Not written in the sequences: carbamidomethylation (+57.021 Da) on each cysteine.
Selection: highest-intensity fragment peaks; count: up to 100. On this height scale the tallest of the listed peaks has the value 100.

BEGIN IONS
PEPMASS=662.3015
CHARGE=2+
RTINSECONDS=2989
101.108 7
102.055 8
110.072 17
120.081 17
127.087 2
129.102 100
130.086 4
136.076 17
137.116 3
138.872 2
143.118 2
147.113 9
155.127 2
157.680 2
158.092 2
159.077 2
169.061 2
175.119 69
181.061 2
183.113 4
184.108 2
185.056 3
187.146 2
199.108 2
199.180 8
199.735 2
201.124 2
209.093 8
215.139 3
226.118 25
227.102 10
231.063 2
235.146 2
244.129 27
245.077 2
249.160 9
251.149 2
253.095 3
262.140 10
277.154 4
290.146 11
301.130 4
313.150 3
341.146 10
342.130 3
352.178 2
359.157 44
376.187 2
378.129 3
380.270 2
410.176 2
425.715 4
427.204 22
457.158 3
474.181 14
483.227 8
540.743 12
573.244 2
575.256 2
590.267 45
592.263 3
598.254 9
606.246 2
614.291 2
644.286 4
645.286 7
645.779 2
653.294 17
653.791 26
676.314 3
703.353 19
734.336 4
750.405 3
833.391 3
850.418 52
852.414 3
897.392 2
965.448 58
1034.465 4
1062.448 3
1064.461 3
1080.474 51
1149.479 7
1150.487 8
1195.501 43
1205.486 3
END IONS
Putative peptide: KDN[Deamidated]DFIYHDR [secure]
Modifications: deamidation on N3 | Elemental formula: C58H82N16O20 | Theoretical neutral mass: 1322.5891 Da | Backbone bonds with an ion: 9 of 9 | Species: Homo sapiens
What each peak is:
175.12	y1
290.15	y2
427.20	y3
590.27	y4
703.35	y5
352.18	y5^2
850.42	y6
425.72	y6^2
965.45	y7
483.23	y7^2
1080.47	y8
540.74	y8^2
1195.50	y9
598.25	y9^2
244.13	b2
359.16	b3
474.18	b4
734.34	b6
897.39	b7
1034.47	b8
1149.48	b9
158.09	y1-NH3
410.18	y3-NH3
573.24	y4-NH3
833.39	y6-NH3
226.12	b2-H2O
227.10	b2-NH3
341.15	b3-H2O
342.13	b3-NH3
457.16	b4-NH3
101.11	a1
653.29	precursor-H2O^2
653.79	precursor-NH3^2
231.06	internal DN[Deamidated]
249.16	internal IY-CO
253.10	internal HD
277.15	internal IY
301.13	internal YH
376.19	internal DFI
378.13	internal N[Deamidated]DF
110.07	imm H
120.08	imm F
136.08	imm Y
1150.49	b9 M+1

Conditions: Sample origin: Homo sapiens. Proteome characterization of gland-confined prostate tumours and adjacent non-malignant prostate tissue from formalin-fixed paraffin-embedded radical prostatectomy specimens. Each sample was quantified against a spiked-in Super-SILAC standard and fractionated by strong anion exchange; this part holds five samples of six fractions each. The sample: material: prostate tissue, formalin-fixed paraffin-embedded; method: Super-SILAC spike-in standard, SAX fractionation, Q Exactive; extract: whole cell protein extract, FASP digest. The sample was digested using trypsin. Precursors were fragmented using HCD.